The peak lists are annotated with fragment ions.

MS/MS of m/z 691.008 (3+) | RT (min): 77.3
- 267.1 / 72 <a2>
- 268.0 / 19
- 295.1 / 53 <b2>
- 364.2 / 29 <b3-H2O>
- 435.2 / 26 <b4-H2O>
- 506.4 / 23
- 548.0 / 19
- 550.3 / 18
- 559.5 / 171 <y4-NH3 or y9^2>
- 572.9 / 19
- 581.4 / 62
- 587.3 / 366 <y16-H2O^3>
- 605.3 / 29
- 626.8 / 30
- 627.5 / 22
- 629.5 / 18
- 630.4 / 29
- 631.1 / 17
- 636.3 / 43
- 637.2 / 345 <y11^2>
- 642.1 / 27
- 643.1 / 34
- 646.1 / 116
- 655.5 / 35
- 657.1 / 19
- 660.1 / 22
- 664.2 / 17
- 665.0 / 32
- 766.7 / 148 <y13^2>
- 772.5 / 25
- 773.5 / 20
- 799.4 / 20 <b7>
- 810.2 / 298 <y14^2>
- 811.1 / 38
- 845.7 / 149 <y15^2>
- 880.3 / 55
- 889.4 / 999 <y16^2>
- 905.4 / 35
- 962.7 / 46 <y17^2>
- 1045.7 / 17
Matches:
1. FFSASC(cam)VPGATIEQKLC(cam)R (prob. 0.90)
Modifications: carbamidomethylation on C6 and carbamidomethylation on C17 | Elemental formula: C90H143N25O27S2 | Monoisotopic mass: 2070.0027 Da | Matched intensity: 76% | Bonds covered: 6 of 17 | Precursor neutral mass: 2070.002 Da | Stretches of unproven order: C6-V7, P8-R18

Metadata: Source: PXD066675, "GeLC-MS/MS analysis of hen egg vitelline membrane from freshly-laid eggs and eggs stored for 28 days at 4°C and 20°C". Sampled organism(s): Gallus gallus. The study asks how the proteome of the hen egg vitelline membrane changes during 28 days of egg storage at 4 °C and at 20 °C. Membranes from freshly laid eggs and from stored eggs were pooled (six pools of four eggs per condition) and analysed by label-free GeLC-MS/MS in technical triplicate. Sample conditions: strain: Lohmann Tradition laying hens; material: egg vitelline membrane; time: 28 days storage; treatment: storage at 4 °C. Cleavage enzyme: trypsin. Measured on LTQ Orbitrap Velos. Expect fragment mass errors of up to 0.5 m/z.